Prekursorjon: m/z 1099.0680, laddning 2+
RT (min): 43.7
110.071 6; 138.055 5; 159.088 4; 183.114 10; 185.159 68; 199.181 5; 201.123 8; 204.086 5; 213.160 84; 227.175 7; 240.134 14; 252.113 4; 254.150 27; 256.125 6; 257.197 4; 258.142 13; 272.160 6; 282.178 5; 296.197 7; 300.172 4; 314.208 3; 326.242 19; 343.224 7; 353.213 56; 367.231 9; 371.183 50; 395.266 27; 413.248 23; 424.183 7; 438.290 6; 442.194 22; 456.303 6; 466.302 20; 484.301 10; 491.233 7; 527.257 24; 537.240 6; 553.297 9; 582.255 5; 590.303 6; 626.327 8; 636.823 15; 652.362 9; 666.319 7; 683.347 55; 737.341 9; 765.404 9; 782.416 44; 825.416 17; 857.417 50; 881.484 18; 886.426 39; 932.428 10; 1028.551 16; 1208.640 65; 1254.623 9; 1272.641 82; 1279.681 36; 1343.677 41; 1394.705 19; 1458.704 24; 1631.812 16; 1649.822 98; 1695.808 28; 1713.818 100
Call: VIISAPSADAPM[+15.9949]FVVGVNHEK
Reliability: 99%
Modified residues: oxidation on M12
Chemical formula: C98H157N25O30S
Intensity explained: 72%
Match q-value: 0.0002
Measured neutral mass: 2196.121 Da
Fragment assignments: 527.26 y4, 626.33 y5, 683.35 y6, 782.42 y7, 881.48 y8, 1028.55 y9, 1272.64 y11, 636.82 y11^2+, 1343.68 y12, 1458.70 y13, 1713.82 y16, 857.42 y16^2+, 213.16 b2, 326.24 b3, 258.14 y2-H2O, 666.32 y6-NH3, 1208.64 y11-CH4SO, 1254.62 y11-H2O, 1279.68 y12-CH4SO, 1394.71 y13-CH4SO, 1649.82 y16-CH4SO, 1695.81 y16-H2O, 825.42 y16-CH4SO^2+, 395.27 b4-H2O, 466.30 b5-H2O, 183.11 int IS-H2O, 199.18 int II-CO, 201.12 int IS, 227.18 int II, 254.15 int ISA-H2O, 272.16 int ISA, 296.20 int IIS-H2O, 314.21 int IIS, 442.19 int PSADA, 491.23 int PM[+15.9949]FV, 590.30 int PM[+15.9949]FVV, 110.07 Imm-H

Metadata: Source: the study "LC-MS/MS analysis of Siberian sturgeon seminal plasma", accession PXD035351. Source species: Acipenser baerii. Sample details: material: seminal plasma; treatment: LH-RH injection. Digestion was done with trypsin. Instrument for these spectra: Orbitrap Exploris 480.